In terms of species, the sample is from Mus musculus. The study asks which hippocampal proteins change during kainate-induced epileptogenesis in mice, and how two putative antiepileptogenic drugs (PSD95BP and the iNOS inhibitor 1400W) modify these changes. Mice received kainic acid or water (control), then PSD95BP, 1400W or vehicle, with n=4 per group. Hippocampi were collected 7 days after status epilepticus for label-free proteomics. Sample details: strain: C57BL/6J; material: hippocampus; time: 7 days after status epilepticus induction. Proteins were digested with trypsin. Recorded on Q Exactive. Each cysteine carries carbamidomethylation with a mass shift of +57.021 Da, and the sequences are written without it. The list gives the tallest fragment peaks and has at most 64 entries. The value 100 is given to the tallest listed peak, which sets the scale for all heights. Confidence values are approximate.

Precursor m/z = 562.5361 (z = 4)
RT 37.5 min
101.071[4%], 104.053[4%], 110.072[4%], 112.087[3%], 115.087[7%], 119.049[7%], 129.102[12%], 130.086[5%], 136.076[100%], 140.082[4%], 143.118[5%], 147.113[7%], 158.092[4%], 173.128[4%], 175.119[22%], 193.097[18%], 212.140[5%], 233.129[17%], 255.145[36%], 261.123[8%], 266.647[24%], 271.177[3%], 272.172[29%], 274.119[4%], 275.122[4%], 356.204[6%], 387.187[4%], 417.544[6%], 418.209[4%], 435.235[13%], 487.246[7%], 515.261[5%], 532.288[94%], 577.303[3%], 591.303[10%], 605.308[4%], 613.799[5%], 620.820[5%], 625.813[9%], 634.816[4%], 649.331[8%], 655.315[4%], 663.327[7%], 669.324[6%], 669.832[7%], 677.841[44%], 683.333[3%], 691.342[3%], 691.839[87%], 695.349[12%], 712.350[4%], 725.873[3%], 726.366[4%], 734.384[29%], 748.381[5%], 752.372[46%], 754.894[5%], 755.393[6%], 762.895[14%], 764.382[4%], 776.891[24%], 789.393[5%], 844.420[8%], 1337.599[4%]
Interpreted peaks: none
Proposed sequence: no reliable match
Measured neutral mass: 2246.115 Da